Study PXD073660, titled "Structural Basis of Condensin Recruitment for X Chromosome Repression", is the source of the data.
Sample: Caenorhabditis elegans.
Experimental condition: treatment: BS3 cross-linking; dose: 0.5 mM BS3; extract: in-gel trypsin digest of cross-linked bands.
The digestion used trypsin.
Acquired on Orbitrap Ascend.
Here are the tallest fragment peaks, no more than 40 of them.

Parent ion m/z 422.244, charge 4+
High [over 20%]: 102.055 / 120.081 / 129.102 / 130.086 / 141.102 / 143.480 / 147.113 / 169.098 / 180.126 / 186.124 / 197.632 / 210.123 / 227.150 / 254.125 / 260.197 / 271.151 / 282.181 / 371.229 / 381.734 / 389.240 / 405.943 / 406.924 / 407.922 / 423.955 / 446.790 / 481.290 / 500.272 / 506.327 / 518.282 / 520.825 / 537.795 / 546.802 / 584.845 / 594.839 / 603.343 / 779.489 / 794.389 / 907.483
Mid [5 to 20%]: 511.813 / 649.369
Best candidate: NRPILK[Carbamidomethyl]IFEEEIK
Assignment confidence: very likely
PTMs: carbamidomethylation on K6; Elemental formula: C77H128N20O22; Matched intensity: 63%; Bonds covered: 9 of 12; Order taken from the database: N1-R2, P3-I4, F8-E9
Interpreted peaks: 120.08 is imm F; 260.20 is y2; 518.28 is y4; 147.11 is y1; 481.29 is b4; 271.15 is b2; 129.10 is y1-H2O; 371.23 is y3-H2O; 446.79 is b7²⁺; 130.09 is y1-NH3; 254.13 is b2-NH3; 102.06 is imm E; 603.34 is y9²⁺; 381.73 is b6-NH3²⁺; 907.48 is y7; 584.85 is b9²⁺; 500.27 is y4-H2O; 546.80 is y8²⁺; 537.80 is y8-H2O²⁺; 779.49 is b6; 794.39 is y6; 389.24 is y3; 649.37 is b10²⁺; 511.81 is b8-NH3²⁺